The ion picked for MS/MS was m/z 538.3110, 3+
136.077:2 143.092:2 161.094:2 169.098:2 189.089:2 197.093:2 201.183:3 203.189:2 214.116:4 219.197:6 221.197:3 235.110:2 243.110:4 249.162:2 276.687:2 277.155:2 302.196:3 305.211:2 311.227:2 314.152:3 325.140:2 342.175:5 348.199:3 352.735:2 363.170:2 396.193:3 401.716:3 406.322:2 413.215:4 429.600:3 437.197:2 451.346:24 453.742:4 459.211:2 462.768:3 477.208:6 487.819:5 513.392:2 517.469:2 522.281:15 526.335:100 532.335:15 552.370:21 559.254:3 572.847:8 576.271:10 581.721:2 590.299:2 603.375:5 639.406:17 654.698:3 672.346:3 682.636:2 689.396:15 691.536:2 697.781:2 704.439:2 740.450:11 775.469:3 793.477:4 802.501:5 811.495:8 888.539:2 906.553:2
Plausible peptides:
#1 VNQAYIIATSTK(+304.21) (confident)
Calculated mass: 1611.9139 Da
Mass error: -1.7 ppm
Matched intensity: 29%
Backbone bonds with an ion: 8 of 11
From protein: Large ribosomal subunit protein uL6 N-terminal domain-containing protein (VitviT2T_020634, A0ABY9D6N5)
Position in protein: 134-145
Neutral mass: 1611.911 Da
Residues the ladder does not order: V1-N2, T11-K12
Assigned peaks: 136.08 [imm. Y] | 197.09 [b2-NH3] | 214.12 [b2] | 276.69 [y2²⁺] | 305.21 [intact tag] | 314.15 [internal NQA] | 325.14 [b3-NH3] | 342.18 [b3] | 363.17 [internal QAY] | 396.19 [b4-NH3] | 413.22 [b4] | 477.21 [internal NQAY] | 552.37 [y2] | 559.25 [b5-NH3] | 576.27 [b5] | 639.41 [y3] | 672.35 [b6-NH3] | 740.45 [y4] | 793.48 [y5-H2O] | 811.50 [y5] | 906.55 [y6-H2O]

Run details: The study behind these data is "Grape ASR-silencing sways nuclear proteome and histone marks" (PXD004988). Sample origin: Vitis vinifera. Sample conditions: strain: 41B embryogenic cell line; material: nuclei of embryogenic suspension cells; medium: half-strength MS medium with glycerol, maltose and naphthoxyacetic acid; extract: NaCl fraction (nucleosolic proteins); itraq mix: wild type (4 channels) and VvMSA-RNAi (4 channels). Protease: trypsin. Data were collected on LTQ Orbitrap Velos.